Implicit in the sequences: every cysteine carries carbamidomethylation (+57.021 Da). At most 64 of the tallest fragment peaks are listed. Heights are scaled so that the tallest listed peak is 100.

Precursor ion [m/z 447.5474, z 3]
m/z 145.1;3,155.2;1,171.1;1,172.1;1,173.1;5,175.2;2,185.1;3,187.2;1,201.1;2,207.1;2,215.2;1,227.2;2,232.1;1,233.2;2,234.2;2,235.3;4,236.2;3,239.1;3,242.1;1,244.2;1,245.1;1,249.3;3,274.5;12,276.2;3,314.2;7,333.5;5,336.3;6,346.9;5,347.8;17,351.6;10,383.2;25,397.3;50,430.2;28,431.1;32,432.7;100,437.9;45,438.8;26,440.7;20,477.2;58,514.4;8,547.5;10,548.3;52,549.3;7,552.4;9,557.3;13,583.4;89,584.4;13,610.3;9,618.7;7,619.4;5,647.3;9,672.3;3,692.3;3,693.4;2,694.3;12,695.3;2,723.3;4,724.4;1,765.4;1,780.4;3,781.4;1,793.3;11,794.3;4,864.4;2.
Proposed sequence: DPHLACVAYER[Label:13C(6)15N(4)]
Confidence: 99%
Mass error: -1.1 ppm; Intensity explained: 46%; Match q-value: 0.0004; Neutral mass: 1339.620 Da; Stretches of unproven order: D1-C6, E10-R11
What each peak is: 239.1 y3^2; 274.5 y4^2; 314.2 y2; 347.8 b6^2; 397.3 b7^2; 432.7 b8^2; 477.2 y3; 514.4 b9^2; 548.3 y4; 549.3 y4 iso1; 647.3 y5; 694.3 b6; 695.3 b6 iso1; 793.3 b7; 794.3 b7 iso1; 864.4 b8

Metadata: The specimen is from Homo sapiens. Sample details: strain: 293T; material: cell lysate; extract: streptavidin affinity purification. Peptides were generated by digestion with trypsin. Instrument: LTQ Orbitrap Velos. The fragment scans are low resolution (about ±0.5 m/z).